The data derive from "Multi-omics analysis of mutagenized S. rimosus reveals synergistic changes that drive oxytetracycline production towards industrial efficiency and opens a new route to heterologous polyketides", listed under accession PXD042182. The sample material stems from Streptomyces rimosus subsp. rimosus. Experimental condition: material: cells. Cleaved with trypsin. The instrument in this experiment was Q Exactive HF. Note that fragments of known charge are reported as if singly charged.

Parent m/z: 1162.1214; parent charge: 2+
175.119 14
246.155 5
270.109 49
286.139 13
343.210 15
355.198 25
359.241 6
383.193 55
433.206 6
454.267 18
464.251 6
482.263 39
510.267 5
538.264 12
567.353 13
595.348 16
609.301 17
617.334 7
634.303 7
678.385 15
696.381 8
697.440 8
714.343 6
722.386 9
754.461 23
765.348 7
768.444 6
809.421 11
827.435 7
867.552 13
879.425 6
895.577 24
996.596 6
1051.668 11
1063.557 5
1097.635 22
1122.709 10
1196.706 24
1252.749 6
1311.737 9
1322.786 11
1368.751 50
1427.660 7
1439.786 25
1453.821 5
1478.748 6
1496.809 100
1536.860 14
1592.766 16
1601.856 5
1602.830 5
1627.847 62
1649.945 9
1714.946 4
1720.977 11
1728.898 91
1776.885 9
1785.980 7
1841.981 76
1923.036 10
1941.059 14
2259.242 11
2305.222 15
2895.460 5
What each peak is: 175.119 -> y1+, 246.155 -> y2+, 270.109 -> b3+, 286.139 -> int GDL, 355.198 -> a4+, 359.241 -> y3+, 383.193 -> b4+, 454.267 -> a5+, 464.251 -> b5-H2O+, 482.263 -> b5+, 567.353 -> a6+, 595.348 -> b6+, 678.385 -> b7-H2O+, 697.440 -> y6+, 754.461 -> y7+, 809.421 -> b8-H2O+, 827.435 -> b8+, 867.552 -> y8+, 996.596 -> y9+, 1097.635 -> y10+, 1196.706 -> y11+, 1311.737 -> y12+, 1368.751 -> y13+, 1439.786 -> y14+, 1496.809 -> y15+, 1627.847 -> y16+, 1728.898 -> y17+, 1841.981 -> y18+, 1923.036 -> y19-H2O+, 1941.059 -> y19+
Hits:
- PGDLVLTMGAGDVTELGPQILAR [0.99]
PTMs: none | Chemical formula: C101H171N27O33S | Intensity explained: 73% | Cleavages seen: 18 of 22 | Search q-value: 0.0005 | Protein: UDP-N-acetylmuramate--L-alanine ligase (murC, A0ABY3YWV4) | Protein positions: 442-464 | Protein's organism: Streptomyces rimosus | Precursor neutral mass: 2322.228 Da | Stretches of unproven order: P1-D3, P18-I20